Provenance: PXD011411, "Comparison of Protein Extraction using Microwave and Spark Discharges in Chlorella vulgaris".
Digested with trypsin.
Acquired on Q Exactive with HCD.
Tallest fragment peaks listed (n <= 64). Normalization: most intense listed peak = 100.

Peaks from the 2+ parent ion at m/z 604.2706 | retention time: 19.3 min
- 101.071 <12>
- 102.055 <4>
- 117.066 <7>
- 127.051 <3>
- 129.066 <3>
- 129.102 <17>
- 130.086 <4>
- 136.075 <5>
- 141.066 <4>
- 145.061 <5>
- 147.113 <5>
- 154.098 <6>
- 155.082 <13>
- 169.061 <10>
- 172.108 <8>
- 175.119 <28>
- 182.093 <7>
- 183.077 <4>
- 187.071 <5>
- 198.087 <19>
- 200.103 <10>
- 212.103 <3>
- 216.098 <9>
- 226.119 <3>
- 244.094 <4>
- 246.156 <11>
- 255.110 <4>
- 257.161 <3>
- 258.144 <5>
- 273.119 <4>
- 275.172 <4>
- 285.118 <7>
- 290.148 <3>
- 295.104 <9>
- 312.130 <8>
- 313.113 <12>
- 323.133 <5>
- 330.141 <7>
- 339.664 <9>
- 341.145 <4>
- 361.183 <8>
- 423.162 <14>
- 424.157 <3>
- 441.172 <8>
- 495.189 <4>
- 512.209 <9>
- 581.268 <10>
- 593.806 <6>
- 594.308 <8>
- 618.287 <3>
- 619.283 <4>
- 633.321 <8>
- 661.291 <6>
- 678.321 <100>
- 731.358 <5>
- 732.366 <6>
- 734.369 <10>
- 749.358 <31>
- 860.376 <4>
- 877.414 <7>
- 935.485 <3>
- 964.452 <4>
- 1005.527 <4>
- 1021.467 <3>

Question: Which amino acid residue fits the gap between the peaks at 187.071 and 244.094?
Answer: Gap of 57.023 observed, consistent with residue mass 57.021 for glycine (G).

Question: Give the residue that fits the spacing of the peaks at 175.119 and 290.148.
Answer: Gap of 115.029 observed, consistent with residue mass 115.027 for aspartate (D).

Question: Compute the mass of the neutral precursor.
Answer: 1206.527 Da, obtained as 2 × (m/z − 1.00728).

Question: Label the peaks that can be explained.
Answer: 175.119 y1 +R; 290.148 y2 +D; 361.183 y3 +A; 581.268 y5 +GY; 678.321 y6 +P; 339.664 y6++; 749.358 y7 +A; 877.414 y8 +Q; 964.452 y9 +S; 1021.467 y10 +G; 187.071 b2 +EG; 244.094 b3 +G; 273.119 y2-NH3; 661.291 y6-NH3; 169.061 b2-H2O; 313.113 b4-H2O; 441.172 b5-H2O; 512.209 b6-H2O; 102.055 a1; 216.098 a3; 117.066 GS-CO internal; 127.051 GS-H2O internal; 145.061 GS internal; 155.082 PG internal; 172.108 QA-CO internal; 200.103 QA internal; 226.119 APG internal; 330.141 GGSQ internal; 101.071 immonium Q; 136.075 immonium Y

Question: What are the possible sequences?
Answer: EGGSQAPGYADR
How sure: 0.99